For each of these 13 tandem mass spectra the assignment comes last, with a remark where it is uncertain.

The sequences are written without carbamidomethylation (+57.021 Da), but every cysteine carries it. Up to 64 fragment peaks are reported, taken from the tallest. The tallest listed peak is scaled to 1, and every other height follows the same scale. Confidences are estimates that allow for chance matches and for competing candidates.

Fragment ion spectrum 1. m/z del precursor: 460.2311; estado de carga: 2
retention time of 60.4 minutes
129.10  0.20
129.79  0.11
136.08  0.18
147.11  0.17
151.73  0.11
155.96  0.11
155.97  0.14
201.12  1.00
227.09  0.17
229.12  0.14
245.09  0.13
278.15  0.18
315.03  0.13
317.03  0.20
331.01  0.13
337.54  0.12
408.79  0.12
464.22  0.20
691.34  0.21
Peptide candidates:
* DLNLGEMK [0.75]
Fragment annotation:
129.10  0.20 <y1-H2O>
129.79  0.11 <unknown>
136.08  0.18 <unknown>
147.11  0.17 <y1>
151.73  0.11 <unknown>
155.96  0.11 <unknown>
155.97  0.14 <unknown>
201.12  1.00 <a2>
227.09  0.17 <unknown>
229.12  0.14 <b2>
245.09  0.13 <unknown>
278.15  0.18 <y2>
315.03  0.13 <unknown>
317.03  0.20 <unknown>
331.01  0.13 <unknown>
337.54  0.12 <unknown>
408.79  0.12 <unknown>
464.22  0.20 <y4>
691.34  0.21 <y6>

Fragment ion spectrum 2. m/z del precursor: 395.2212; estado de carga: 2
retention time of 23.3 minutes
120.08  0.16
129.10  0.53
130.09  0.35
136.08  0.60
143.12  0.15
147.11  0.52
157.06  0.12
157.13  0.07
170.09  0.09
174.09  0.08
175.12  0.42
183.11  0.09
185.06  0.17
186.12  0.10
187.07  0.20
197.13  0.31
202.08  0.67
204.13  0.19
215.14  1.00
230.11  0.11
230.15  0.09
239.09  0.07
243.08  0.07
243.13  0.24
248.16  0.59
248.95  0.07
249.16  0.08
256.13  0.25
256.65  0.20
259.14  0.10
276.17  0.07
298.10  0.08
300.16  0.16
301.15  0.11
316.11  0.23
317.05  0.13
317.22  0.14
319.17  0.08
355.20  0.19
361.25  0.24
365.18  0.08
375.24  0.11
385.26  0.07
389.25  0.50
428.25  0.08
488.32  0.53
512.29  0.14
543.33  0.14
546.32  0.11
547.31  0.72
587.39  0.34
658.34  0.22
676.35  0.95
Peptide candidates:
* LEGELTK [0.90]
Theoretical neutral mass: 788.4280 Da; Matched intensity: 45%
Fragment annotation:
120.08  0.16 <unknown>
129.10  0.53 <y1-H2O>
130.09  0.35 <y1-NH3>
136.08  0.60 <unknown>
143.12  0.15 <unknown>
147.11  0.52 <y1>
157.06  0.12 <unknown>
157.13  0.07 <unknown>
170.09  0.09 <unknown>
174.09  0.08 <unknown>
175.12  0.42 <unknown>
183.11  0.09 <unknown>
185.06  0.17 <unknown>
186.12  0.10 <unknown>
187.07  0.20 <unknown>
197.13  0.31 <unknown>
202.08  0.67 <unknown>
204.13  0.19 <unknown>
215.14  1.00 <a2>
230.11  0.11 <unknown>
230.15  0.09 <y2-H2O>
239.09  0.07 <unknown>
243.08  0.07 <unknown>
243.13  0.24 <b2>
248.16  0.59 <y2>
248.95  0.07 <unknown>
249.16  0.08 <unknown>
256.13  0.25 <unknown>
256.65  0.20 <unknown>
259.14  0.10 <unknown>
276.17  0.07 <unknown>
298.10  0.08 <internal EGE-H2O>
300.16  0.16 <b3>
301.15  0.11 <unknown>
316.11  0.23 <internal EGE>
317.05  0.13 <unknown>
317.22  0.14 <unknown>
319.17  0.08 <unknown>
355.20  0.19 <unknown>
361.25  0.24 <y3>
365.18  0.08 <unknown>
375.24  0.11 <unknown>
385.26  0.07 <unknown>
389.25  0.50 <unknown>
428.25  0.08 <unknown>
488.32  0.53 <unknown>
512.29  0.14 <unknown>
543.33  0.14 <unknown>
546.32  0.11 <unknown>
547.31  0.72 <y5>
587.39  0.34 <unknown>
658.34  0.22 <y6-H2O>
676.35  0.95 <y6>

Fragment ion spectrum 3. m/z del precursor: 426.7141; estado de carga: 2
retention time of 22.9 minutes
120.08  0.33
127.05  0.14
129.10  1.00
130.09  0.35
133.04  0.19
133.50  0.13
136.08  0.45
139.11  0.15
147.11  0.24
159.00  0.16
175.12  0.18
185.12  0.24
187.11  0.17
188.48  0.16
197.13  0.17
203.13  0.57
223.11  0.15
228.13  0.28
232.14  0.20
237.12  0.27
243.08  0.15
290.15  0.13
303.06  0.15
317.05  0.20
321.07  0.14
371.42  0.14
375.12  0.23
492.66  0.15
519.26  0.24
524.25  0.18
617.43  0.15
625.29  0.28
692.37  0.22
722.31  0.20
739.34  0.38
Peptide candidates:
* INYTEGR [0.45]
Fragment annotation:
120.08  0.33 <unknown>
127.05  0.14 <unknown>
129.10  1.00 <unknown>
130.09  0.35 <unknown>
133.04  0.19 <unknown>
133.50  0.13 <unknown>
136.08  0.45 <Y immonium>
139.11  0.15 <unknown>
147.11  0.24 <unknown>
159.00  0.16 <unknown>
175.12  0.18 <y1>
185.12  0.24 <unknown>
187.11  0.17 <unknown>
188.48  0.16 <unknown>
197.13  0.17 <unknown>
203.13  0.57 <unknown>
223.11  0.15 <y4-NH3²⁺>
228.13  0.28 <b2>
232.14  0.20 <y2>
237.12  0.27 <unknown>
243.08  0.15 <unknown>
290.15  0.13 <unknown>
303.06  0.15 <unknown>
317.05  0.20 <unknown>
321.07  0.14 <unknown>
371.42  0.14 <unknown>
375.12  0.23 <unknown>
492.66  0.15 <unknown>
519.26  0.24 <unknown>
524.25  0.18 <unknown>
617.43  0.15 <unknown>
625.29  0.28 <y5>
692.37  0.22 <unknown>
722.31  0.20 <y6-NH3>
739.34  0.38 <y6>

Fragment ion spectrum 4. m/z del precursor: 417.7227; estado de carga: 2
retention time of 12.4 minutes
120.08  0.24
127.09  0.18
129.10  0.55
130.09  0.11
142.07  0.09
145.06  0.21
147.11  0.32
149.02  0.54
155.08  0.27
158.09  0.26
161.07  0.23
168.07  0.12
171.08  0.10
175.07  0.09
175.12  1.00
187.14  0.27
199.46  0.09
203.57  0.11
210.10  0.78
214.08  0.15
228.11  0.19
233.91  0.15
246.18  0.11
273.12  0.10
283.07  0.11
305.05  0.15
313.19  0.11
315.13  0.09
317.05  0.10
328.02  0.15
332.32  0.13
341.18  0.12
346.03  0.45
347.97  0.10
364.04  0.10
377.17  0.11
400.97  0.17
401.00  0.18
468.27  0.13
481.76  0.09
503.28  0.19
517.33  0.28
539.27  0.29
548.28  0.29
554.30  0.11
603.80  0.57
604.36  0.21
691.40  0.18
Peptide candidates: no confident match

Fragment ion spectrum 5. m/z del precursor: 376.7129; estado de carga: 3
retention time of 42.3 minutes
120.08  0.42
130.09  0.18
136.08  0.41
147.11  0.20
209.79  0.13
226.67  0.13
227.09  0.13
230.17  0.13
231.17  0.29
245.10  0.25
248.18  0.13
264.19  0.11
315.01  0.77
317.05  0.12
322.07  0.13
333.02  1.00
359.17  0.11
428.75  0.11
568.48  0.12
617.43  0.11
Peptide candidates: no confident match

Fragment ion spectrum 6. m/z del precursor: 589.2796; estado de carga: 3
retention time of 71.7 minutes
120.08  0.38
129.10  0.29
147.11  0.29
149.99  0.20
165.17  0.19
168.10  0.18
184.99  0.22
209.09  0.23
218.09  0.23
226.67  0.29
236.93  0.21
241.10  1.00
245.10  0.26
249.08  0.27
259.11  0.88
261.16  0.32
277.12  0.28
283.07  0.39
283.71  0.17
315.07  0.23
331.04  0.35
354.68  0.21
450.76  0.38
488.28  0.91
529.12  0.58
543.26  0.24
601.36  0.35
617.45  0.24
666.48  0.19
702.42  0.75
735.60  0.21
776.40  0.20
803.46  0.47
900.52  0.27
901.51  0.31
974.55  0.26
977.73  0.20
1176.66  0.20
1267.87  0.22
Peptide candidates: no reliable match

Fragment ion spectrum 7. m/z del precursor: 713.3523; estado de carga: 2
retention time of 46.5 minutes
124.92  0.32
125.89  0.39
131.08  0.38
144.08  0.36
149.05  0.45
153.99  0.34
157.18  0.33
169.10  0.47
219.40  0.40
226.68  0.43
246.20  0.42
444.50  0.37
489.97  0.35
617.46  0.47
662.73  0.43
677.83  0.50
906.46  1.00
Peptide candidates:
* APSTYGGGLSVSSSR [0.60]
Fragment annotation:
124.92  0.32 <unknown>
125.89  0.39 <unknown>
131.08  0.38 <unknown>
144.08  0.36 <unknown>
149.05  0.45 <unknown>
153.99  0.34 <unknown>
157.18  0.33 <unknown>
169.10  0.47 <b2>
219.40  0.40 <unknown>
226.68  0.43 <unknown>
246.20  0.42 <unknown>
444.50  0.37 <unknown>
489.97  0.35 <unknown>
617.46  0.47 <unknown>
662.73  0.43 <unknown>
677.83  0.50 <y14²⁺>
906.46  1.00 <y10>

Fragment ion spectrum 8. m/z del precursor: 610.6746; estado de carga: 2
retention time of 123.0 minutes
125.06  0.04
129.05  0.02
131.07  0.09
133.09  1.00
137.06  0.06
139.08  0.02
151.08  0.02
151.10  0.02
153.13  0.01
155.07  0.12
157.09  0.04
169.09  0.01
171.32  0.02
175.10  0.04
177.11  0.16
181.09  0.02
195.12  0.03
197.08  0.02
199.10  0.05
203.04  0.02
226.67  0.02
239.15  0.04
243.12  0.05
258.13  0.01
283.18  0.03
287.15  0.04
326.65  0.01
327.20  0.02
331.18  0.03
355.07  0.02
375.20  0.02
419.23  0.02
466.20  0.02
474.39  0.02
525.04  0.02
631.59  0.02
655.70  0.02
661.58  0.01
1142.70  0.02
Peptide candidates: none found

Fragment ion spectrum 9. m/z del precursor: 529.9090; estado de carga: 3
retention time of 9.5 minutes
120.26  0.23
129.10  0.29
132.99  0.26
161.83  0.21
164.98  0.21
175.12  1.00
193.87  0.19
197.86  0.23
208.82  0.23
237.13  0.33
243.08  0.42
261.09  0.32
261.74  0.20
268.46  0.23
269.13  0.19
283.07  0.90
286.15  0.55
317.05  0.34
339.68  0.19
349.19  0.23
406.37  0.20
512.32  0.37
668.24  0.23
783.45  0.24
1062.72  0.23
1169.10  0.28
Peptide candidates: none found

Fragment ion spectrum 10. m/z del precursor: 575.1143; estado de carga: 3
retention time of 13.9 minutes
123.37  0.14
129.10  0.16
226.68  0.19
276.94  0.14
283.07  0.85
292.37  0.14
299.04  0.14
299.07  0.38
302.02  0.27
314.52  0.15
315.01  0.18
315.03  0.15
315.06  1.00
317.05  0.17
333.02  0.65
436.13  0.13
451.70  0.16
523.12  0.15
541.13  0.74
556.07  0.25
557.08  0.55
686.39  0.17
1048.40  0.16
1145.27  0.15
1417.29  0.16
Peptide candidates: unidentified

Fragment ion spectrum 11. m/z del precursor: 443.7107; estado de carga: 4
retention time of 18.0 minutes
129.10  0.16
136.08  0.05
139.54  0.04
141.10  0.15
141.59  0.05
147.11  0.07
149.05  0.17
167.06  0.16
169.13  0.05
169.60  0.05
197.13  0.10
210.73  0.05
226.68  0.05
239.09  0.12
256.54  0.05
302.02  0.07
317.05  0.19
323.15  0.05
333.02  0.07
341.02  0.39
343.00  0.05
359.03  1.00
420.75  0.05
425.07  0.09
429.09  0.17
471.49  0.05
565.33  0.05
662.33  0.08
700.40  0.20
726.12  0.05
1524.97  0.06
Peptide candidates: no reliable match

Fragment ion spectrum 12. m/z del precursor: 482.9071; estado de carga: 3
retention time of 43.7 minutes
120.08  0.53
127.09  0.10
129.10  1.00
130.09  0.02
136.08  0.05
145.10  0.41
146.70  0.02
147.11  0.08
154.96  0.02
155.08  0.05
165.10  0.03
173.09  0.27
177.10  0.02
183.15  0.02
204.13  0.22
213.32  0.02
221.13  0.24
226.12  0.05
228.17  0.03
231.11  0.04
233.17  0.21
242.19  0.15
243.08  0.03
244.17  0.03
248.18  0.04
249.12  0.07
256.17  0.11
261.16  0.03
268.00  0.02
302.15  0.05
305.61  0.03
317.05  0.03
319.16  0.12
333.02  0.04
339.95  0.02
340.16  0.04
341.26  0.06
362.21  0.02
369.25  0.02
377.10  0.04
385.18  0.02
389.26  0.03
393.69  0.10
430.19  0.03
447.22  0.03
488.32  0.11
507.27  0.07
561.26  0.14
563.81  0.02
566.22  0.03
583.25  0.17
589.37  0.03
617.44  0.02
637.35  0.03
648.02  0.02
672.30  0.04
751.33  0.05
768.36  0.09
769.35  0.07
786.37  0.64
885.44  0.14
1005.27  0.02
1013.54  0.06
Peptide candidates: unassigned

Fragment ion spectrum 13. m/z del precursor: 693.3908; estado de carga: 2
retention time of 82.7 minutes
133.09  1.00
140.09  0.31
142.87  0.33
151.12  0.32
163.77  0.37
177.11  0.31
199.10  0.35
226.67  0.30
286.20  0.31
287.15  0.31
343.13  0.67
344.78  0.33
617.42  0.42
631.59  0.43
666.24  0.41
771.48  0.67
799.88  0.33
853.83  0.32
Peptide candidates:
* KELEDKNILQR [0.50]
Fragment annotation:
133.09  1.00 <unknown>
140.09  0.31 <unknown>
142.87  0.33 <unknown>
151.12  0.32 <unknown>
163.77  0.37 <unknown>
177.11  0.31 <unknown>
199.10  0.35 <unknown>
226.67  0.30 <unknown>
286.20  0.31 <unknown>
287.15  0.31 <unknown>
343.13  0.67 <unknown>
344.78  0.33 <unknown>
617.42  0.42 <unknown>
631.59  0.43 <unknown>
666.24  0.41 <unknown>
771.48  0.67 <y6>
799.88  0.33 <unknown>
853.83  0.32 <unknown>

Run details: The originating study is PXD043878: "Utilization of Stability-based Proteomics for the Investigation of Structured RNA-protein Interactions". The sample was obtained from Homo sapiens. Sample conditions: strain: LNCaP; material: nuclear lysate. The protein sample was treated with trypsin for digestion. The spectra come from Orbitrap Exploris 480, and fragmentation was by HCD.